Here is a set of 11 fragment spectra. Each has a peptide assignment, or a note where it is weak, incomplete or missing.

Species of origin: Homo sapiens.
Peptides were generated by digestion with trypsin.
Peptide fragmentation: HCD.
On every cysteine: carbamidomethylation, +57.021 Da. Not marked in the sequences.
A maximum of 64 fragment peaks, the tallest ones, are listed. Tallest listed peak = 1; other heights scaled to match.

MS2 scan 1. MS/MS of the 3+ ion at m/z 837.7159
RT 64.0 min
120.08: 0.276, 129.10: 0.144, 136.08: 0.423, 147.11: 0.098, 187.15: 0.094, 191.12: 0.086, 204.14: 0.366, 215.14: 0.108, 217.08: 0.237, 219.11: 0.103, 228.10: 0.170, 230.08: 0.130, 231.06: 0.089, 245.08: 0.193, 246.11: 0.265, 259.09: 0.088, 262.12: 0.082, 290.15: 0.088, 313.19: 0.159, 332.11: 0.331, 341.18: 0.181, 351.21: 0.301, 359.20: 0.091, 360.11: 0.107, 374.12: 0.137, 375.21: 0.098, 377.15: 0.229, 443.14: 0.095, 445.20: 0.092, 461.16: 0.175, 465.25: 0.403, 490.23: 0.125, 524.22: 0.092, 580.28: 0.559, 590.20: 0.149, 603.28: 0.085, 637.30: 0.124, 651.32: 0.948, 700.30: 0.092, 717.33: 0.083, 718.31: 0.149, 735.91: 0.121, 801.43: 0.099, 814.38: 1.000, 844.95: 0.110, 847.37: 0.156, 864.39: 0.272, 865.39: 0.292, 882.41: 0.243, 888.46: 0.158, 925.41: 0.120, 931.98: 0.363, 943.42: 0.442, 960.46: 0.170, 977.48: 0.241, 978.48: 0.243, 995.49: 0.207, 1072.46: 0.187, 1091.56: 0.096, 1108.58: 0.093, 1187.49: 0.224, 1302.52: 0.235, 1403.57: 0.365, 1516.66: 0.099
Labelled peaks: 120.08 = F immonium | 129.10 = y1-H2O | 136.08 = Y immonium | 147.11 = y1 | 187.15 = TI-CO internal | 204.14 = y2 | 215.14 = TI internal | 217.08 = TD internal | 228.10 = b3-H2O | 230.08 = DN internal | 231.06 = DD internal | 245.08 = DE internal | 246.11 = b3 | 259.09 = EE internal | 262.12 = NF internal | 332.11 = TDD internal | 341.18 = b4-H2O | 351.21 = y3 | 359.20 = b4 | 360.11 = DDE internal | 374.12 = DEE internal | 375.21 = NFL internal | 377.15 = FDN internal | 461.16 = TDDE internal | 465.25 = y4 | 490.23 = IFDN internal | 524.22 = FDNF internal | 580.28 = y5 | 603.28 = b6-H2O | 651.32 = y6 | 717.33 = b7-H2O | 718.31 = b7-NH3 | 814.38 = y7 | 864.39 = b8-H2O | 865.39 = b8-NH3 | 882.41 = b8 | 925.41 = y8-H2O | 943.42 = y8 | 977.48 = b9-H2O | 978.48 = b9-H2O isotope | 995.49 = b9 | 1072.46 = y9 | 1108.58 = b10 | 1187.49 = y10 | 1302.52 = y11 | 1403.57 = y12 | 1516.66 = y13
Best candidate: SGTIFDNFLITDDEEYADNFGK
Assignment confidence: confident
Explained intensity: 83%
Bonds covered: 16 of 21

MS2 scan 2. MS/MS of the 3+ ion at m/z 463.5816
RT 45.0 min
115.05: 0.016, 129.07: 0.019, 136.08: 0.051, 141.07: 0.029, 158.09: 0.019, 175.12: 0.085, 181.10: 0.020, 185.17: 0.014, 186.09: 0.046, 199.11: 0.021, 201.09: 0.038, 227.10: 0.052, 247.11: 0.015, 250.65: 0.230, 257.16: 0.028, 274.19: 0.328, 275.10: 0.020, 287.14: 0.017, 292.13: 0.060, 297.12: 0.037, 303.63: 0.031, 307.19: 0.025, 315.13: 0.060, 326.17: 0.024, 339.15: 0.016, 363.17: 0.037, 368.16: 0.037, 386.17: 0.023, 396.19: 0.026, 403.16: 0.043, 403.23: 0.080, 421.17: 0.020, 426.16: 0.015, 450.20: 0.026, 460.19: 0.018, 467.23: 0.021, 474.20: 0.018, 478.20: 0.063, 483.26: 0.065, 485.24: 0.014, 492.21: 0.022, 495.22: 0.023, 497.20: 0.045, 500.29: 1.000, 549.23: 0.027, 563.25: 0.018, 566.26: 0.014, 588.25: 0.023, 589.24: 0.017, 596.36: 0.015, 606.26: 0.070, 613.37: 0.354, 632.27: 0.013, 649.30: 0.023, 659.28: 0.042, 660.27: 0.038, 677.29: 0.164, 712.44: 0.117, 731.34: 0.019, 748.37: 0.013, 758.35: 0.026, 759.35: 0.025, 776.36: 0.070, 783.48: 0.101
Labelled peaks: 115.05 = b2 | 129.07 = GA internal | 136.08 = Y immonium | 158.09 = a3 | 175.12 = y1 | 186.09 = b3 | 199.11 = PE-CO internal | 201.09 = AE internal | 227.10 = PE internal | 250.65 = y4 2+ | 257.16 = y2-NH3 | 274.19 = y2 | 287.14 = a4 | 292.13 = YQ internal | 297.12 = b4-H2O | 307.19 = y5 2+ | 315.13 = b4 | 326.17 = PEV internal | 363.17 = YQA internal | 403.16 = EYQ-H2O internal | 403.23 = y3 | 421.17 = EYQ internal | 450.20 = a5 | 460.19 = b5-H2O | 478.20 = b5 | 483.26 = y4-NH3 | 492.21 = AEYQ internal | 500.29 = y4 | 588.25 = b6-H2O | 606.26 = b6 | 613.37 = y5 | 649.30 = a7 | 659.28 = b7-H2O | 677.29 = b7 | 712.44 = y6 | 748.37 = a8 | 758.35 = b8-H2O | 776.36 = b8 | 783.48 = y7
Best candidate: GGAEYQAVLPEVR
Assignment confidence: confident
Explained intensity: 86%
Bonds covered: 11 of 12

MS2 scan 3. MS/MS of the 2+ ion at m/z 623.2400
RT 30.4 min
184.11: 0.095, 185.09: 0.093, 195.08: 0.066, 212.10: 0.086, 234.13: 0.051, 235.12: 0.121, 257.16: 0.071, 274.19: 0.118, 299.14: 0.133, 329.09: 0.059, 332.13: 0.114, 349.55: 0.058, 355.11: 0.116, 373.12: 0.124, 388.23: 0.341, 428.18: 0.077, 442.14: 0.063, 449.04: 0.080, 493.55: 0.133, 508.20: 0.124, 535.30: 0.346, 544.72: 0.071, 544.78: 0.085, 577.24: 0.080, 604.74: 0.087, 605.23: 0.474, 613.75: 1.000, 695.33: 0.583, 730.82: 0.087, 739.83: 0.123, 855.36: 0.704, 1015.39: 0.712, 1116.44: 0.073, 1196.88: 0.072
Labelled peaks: 257.16 = y2-NH3 | 274.19 = y2 | 373.12 = b3-H2O | 388.23 = y3 | 428.18 = y6 2+ | 508.20 = y7 2+ | 535.30 = y4 | 695.33 = y5 | 855.36 = y6 | 1015.39 = y7 | 1116.44 = y8
Best candidate: Q[Deamidated]TCCCFNVR
Assignment confidence: possible
Other candidates: QTCCCFNVR as its M+1 isotope - possible
The 1 Da shift has two readings: isotope or deamidation.

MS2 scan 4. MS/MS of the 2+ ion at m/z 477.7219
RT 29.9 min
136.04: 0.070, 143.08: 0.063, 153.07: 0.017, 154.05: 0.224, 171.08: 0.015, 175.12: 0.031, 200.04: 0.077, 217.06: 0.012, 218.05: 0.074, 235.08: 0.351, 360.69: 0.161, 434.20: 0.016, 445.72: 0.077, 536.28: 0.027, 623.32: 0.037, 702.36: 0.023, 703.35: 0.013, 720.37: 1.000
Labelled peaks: 171.08 = b2-CH4SO | 175.12 = y1 | 217.06 = b2-H2O | 235.08 = b2 | 360.69 = y6 2+ | 434.20 = y7 2+ | 445.72 = precursor-CH4SO 2+ | 536.28 = y4 | 623.32 = y5 | 702.36 = y6-H2O | 720.37 = y6
Best candidate: SM[Oxidation]PSFVDR
Assignment confidence: confident
Explained intensity: 77%
Bonds covered: 5 of 7

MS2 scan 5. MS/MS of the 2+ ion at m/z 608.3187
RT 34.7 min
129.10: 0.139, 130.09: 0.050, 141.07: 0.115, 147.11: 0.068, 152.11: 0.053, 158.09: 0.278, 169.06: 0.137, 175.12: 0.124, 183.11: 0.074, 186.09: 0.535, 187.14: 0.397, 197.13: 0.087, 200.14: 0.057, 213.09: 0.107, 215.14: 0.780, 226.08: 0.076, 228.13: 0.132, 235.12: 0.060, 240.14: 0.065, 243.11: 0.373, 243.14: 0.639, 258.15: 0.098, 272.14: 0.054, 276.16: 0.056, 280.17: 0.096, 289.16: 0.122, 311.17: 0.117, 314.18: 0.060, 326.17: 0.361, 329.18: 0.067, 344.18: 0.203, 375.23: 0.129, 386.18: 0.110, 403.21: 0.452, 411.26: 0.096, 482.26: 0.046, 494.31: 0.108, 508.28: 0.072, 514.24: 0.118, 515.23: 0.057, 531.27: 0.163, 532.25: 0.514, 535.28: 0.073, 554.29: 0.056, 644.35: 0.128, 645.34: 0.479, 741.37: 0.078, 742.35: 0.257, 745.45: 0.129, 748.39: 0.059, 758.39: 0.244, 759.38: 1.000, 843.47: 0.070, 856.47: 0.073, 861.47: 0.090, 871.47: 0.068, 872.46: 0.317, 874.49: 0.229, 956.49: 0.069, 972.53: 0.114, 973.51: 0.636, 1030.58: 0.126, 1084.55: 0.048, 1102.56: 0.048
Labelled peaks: 158.09 = y1-NH3 | 175.12 = y1 | 200.14 = LN-CO internal | 215.14 = a2 | 228.13 = LN internal | 243.14 = b2 | 272.14 = y2-NH3 | 289.16 = y2 | 311.17 = TLN-H2O internal | 326.17 = b3-H2O | 329.18 = TLN internal | 344.18 = b3 | 386.18 = y3-NH3 | 403.21 = y3 | 514.24 = y4-H2O | 515.23 = y4-NH3 | 532.25 = y4 | 554.29 = b5-NH3 | 645.34 = y5 | 742.35 = y6-NH3 | 759.38 = y6 | 872.46 = y7 | 956.49 = y8-NH3 | 973.51 = y8 | 1084.55 = y9-H2O | 1102.56 = y9
Best candidate: LETLNLQ[Deamidated]NNR
Assignment confidence: likely
Other candidates: LETLN[Deamidated]LQNNR - unlikely
Too few site-determining ions to place the modification firmly.

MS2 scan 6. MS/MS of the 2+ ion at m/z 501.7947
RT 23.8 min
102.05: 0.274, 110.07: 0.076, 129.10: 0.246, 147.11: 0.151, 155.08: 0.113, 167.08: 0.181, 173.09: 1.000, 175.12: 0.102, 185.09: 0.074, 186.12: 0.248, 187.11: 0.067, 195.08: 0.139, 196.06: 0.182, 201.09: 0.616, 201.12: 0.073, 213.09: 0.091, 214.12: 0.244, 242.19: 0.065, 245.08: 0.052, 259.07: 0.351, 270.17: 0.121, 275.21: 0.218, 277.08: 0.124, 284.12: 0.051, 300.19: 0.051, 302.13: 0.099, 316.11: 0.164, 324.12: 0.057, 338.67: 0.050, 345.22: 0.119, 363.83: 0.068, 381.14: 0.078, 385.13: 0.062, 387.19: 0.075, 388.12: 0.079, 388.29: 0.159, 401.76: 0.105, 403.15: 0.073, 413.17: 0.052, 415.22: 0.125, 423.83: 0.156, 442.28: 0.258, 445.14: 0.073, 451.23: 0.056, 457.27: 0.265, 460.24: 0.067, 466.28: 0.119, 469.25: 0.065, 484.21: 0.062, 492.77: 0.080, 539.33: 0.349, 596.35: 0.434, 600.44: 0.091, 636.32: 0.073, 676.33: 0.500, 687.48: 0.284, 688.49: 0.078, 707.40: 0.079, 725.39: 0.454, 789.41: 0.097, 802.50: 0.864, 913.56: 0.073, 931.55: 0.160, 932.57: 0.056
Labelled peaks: 102.05 = E immonium | 129.10 = y1-H2O | 147.11 = y1 | 173.09 = a2 | 201.09 = b2 | 275.21 = y2 | 284.12 = DSV-H2O internal | 300.19 = SVL internal | 302.13 = DSV internal | 316.11 = b3 | 385.13 = b4-H2O | 388.29 = y3 | 401.76 = y7 2+ | 403.15 = b4 | 415.22 = DSVL internal | 457.27 = y8-H2O 2+ | 466.28 = y8 2+ | 484.21 = b5-H2O | 600.44 = y5 | 687.48 = y6 | 802.50 = y7 | 931.55 = y8
Best candidate: AEDSVLLKK
Assignment confidence: confident
Explained intensity: 47%
Bonds covered: 7 of 8

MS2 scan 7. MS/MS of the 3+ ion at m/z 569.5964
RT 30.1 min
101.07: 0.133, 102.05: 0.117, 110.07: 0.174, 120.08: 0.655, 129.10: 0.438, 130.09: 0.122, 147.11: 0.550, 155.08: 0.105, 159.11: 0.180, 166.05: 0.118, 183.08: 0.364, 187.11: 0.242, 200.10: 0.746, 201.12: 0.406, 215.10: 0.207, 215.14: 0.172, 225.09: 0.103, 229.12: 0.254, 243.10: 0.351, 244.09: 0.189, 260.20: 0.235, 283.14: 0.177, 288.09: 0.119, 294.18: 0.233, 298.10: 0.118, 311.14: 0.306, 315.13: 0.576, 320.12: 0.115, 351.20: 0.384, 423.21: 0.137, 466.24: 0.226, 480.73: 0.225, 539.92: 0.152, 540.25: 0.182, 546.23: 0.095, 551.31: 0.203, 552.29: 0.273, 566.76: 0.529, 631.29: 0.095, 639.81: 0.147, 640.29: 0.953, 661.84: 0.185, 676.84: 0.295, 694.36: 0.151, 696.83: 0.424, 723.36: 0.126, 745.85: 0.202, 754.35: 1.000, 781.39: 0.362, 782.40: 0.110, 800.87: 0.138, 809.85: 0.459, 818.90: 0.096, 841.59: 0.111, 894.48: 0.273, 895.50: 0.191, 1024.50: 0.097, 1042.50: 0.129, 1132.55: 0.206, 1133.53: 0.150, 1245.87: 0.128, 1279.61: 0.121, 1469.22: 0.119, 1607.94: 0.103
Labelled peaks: 101.07 = Q immonium | 110.07 = H immonium | 120.08 = F immonium | 129.10 = y1-H2O | 130.09 = y1-NH3 | 147.11 = y1 | 183.08 = b2-NH3 | 200.10 = b2 | 201.12 = DL-CO internal | 229.12 = DL internal | 244.09 = QD internal | 294.18 = y2 | 298.10 = b3-NH3 | 315.13 = b3 | 320.12 = FGD internal | 351.20 = y3 | 423.21 = y7 2+ | 480.73 = y8 2+ | 566.76 = y10 2+ | 640.29 = y11 2+ | 696.83 = y12 2+ | 754.35 = y13 2+
Best candidate: AQDLFGDDHNKN[Deamidated]GFK
Assignment confidence: confident
Explained intensity: 54%
Bonds covered: 9 of 14

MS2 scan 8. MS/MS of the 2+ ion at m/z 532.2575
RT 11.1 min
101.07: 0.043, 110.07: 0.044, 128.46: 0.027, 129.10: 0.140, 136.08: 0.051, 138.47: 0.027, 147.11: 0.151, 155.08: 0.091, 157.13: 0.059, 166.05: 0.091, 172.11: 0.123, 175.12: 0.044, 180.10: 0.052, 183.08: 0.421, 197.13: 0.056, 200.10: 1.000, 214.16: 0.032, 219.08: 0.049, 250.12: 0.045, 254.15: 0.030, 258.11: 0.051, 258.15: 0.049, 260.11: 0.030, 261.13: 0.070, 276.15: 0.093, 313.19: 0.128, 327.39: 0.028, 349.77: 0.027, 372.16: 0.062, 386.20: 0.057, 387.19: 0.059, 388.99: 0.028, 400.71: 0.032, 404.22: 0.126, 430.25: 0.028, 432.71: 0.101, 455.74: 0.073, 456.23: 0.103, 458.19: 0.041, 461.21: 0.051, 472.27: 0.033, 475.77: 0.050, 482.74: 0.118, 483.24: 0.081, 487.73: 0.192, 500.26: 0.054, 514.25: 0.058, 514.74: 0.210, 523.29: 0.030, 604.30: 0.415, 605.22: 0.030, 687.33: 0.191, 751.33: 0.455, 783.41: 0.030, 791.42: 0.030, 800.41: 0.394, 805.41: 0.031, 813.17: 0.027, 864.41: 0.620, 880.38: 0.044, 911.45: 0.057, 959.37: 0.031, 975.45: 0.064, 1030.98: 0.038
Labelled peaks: 101.07 = Q immonium | 129.10 = y1-H2O | 147.11 = y1 | 172.11 = a2 | 183.08 = b2-NH3 | 200.10 = b2 | 219.08 = M[Oxidation]A internal | 258.11 = EQ internal | 258.15 = y2-H2O | 261.13 = LM[Oxidation] internal | 276.15 = y2 | 313.19 = b3 | 386.20 = y3-H2O | 387.19 = y3-NH3 | 400.71 = y7-CH4SO 2+ | 404.22 = y3 | 432.71 = y7 2+ | 458.19 = AEQE internal | 487.73 = y8-H2O 2+ | 500.26 = precursor-CH4SO 2+ | 604.30 = y5 | 687.33 = y6-CH4SO | 751.33 = y6 | 800.41 = y7-CH4SO | 864.41 = y7
Best candidate: AQLM[Oxidation]AEQEK
Assignment confidence: confident
Explained intensity: 71%
Bonds covered: 6 of 8

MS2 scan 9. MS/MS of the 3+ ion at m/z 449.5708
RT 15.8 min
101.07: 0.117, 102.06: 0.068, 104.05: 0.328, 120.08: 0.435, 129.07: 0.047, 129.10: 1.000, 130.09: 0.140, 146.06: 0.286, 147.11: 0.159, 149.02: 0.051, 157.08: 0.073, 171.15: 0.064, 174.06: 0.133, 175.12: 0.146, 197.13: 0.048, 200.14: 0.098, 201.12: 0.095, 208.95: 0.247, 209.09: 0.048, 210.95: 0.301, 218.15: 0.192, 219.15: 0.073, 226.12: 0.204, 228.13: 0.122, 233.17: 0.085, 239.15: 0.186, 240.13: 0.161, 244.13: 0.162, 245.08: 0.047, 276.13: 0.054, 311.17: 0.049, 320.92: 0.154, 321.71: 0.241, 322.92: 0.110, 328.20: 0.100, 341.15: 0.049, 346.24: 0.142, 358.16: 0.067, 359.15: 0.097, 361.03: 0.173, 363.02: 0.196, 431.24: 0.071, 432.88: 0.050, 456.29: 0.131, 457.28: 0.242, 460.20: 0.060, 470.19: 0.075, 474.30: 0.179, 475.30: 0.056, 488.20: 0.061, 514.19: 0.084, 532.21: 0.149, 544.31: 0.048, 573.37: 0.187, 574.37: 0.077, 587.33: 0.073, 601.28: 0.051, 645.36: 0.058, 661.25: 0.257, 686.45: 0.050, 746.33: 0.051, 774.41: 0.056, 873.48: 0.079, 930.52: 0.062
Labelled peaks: 101.07 = Q immonium | 102.06 = E immonium | 104.05 = M immonium | 129.10 = y1-H2O | 130.09 = y1-NH3 | 147.11 = y1 | 200.14 = y2-H2O | 201.12 = y2-NH3 | 218.15 = y2 | 328.20 = QKA internal | 346.24 = y3 | 456.29 = y4-H2O | 457.28 = y4-NH3 | 474.30 = y4 | 573.37 = y5
Best candidate: [Carbamyl]-MDKNELVQKAK
Assignment confidence: probable
Explained intensity: 36%
Bonds covered: 5 of 10

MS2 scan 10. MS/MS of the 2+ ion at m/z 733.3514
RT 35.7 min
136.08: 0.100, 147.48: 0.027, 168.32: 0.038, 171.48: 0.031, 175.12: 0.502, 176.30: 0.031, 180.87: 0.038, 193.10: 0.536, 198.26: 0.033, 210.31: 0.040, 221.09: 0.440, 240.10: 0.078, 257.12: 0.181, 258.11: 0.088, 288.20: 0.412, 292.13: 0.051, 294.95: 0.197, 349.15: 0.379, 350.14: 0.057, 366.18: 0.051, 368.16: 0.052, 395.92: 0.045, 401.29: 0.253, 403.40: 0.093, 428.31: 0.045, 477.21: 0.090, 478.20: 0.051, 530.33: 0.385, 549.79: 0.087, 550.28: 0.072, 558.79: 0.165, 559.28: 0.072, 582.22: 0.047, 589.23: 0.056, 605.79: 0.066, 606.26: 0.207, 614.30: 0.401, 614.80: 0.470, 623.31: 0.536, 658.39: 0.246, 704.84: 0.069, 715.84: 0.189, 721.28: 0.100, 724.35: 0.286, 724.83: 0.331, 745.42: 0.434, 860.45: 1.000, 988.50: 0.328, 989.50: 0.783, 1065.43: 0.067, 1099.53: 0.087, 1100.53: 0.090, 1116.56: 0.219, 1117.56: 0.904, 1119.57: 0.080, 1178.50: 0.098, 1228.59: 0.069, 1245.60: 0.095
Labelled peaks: 136.08 = Y immonium | 175.12 = y1 | 193.10 = a2 | 221.09 = b2 | 257.12 = QQ internal | 258.11 = QQ[Deamidated] internal | 288.20 = y2 | 292.13 = YQ internal | 349.15 = b3 | 401.29 = y3 | 477.21 = b4 | 530.33 = y4 | 550.28 = y9-H2O 2+ | 559.28 = y9 2+ | 589.23 = b5-NH3 | 606.26 = b5 | 614.30 = y10-H2O 2+ | 614.80 = y10-NH3 2+ | 623.31 = y10 2+ | 658.39 = y5 | 704.84 = y11 2+ | 721.28 = b6 | 724.35 = precursor-H2O 2+ | 724.83 = precursor-NH3 2+ | 745.42 = y6 | 860.45 = y7 | 989.50 = y8 | 1065.43 = b9 | 1099.53 = y9-H2O | 1100.53 = y9-NH3 | 1117.56 = y9 | 1178.50 = b10 | 1228.59 = y10-NH3 | 1245.60 = y10
Best candidate: GYQQQ[Deamidated]DSQELLR
Assignment confidence: probable
Explained intensity: 83%
Bonds covered: 11 of 11

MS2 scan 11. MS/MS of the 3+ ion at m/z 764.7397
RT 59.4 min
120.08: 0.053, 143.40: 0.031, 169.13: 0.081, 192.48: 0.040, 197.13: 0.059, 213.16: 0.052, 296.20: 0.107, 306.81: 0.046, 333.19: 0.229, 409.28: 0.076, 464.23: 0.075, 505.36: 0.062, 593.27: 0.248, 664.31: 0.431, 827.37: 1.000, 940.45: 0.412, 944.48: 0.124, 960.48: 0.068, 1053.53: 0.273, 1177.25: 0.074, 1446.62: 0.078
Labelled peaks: 120.08 = F immonium | 169.13 = PV-CO internal | 197.13 = PV internal | 213.16 = VI internal | 296.20 = PVV internal | 333.19 = y3 | 409.28 = LPVV internal | 464.23 = y4 | 593.27 = y5 | 664.31 = y6 | 827.37 = y7 | 940.45 = y8 | 944.48 = b8 | 1053.53 = y9
Best candidate: FPTNKENLPVVILYAEMGTR
Assignment confidence: probable
Explained intensity: 89%
Bonds covered: 8 of 19